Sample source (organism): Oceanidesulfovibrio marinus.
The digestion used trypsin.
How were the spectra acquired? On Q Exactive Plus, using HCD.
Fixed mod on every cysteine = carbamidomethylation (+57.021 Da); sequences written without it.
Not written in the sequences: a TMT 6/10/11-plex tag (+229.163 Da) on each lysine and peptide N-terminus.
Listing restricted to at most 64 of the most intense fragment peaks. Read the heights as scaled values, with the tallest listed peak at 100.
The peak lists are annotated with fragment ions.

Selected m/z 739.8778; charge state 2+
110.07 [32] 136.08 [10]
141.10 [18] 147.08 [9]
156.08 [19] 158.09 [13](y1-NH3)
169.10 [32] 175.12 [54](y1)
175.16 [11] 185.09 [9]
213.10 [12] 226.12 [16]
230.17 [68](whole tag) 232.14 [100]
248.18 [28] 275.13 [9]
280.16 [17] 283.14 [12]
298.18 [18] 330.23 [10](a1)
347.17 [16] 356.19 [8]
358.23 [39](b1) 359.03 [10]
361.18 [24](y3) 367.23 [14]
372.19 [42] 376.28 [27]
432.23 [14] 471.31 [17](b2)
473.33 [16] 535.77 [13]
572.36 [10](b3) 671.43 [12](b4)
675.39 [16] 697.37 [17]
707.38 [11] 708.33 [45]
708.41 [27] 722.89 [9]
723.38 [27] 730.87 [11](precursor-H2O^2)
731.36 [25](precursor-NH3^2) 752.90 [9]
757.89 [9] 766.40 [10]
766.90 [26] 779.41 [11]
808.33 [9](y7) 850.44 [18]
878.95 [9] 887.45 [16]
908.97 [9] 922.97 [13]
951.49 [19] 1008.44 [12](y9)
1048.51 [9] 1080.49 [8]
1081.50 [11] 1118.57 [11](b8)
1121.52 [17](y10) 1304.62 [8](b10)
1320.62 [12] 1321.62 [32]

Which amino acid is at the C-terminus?
That is arginine (R).

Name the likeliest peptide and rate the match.
QITVSCAEGER, probability 99%

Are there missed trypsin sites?
No site was missed.

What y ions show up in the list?
y1, y3, y7, y9 and y10.

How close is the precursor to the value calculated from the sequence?
m/z (calc) = 739.8772; error = +0.9 ppm.

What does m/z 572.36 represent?
The peak at m/z 572.36 belongs to b3, i.e. the first 3 residues (QIT), charge 1+.